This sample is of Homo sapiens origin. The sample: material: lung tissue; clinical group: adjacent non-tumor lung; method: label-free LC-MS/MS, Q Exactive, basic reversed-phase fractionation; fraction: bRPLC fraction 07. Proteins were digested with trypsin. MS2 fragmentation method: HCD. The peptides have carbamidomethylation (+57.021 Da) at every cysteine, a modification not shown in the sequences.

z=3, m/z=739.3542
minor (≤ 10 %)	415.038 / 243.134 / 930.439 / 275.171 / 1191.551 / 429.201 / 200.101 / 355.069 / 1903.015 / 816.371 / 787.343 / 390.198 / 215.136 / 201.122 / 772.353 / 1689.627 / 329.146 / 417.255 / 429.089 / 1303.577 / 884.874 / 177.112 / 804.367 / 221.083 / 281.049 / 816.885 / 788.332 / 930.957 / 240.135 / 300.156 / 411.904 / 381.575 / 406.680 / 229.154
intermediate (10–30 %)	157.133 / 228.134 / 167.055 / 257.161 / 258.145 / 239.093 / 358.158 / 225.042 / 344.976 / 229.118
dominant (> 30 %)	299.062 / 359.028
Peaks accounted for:
m/z 228.134: b2
m/z 257.161: y2-H2O
m/z 258.145: y2-NH3
m/z 275.171: y2
m/z 390.198: y3
m/z 772.353: y12-NH3^2+
m/z 787.343: y6-NH3
m/z 804.367: y6
m/z 930.439: y15^2+
Putative peptide: [+43.0058]-ALEDLAQELEKENYHDQK
Estimated confidence: high
Error: +0.7 ppm
Intensity explained: 19%
Bond coverage: 5 of 17
Protein match: Spectrin beta chain, erythrocytic (SPTB, P11277)
Residues: 480-497
Protein's organism: Homo sapiens
Residues the ladder does not order: A1-L2, D4-E12, N13-H15, Q17-K18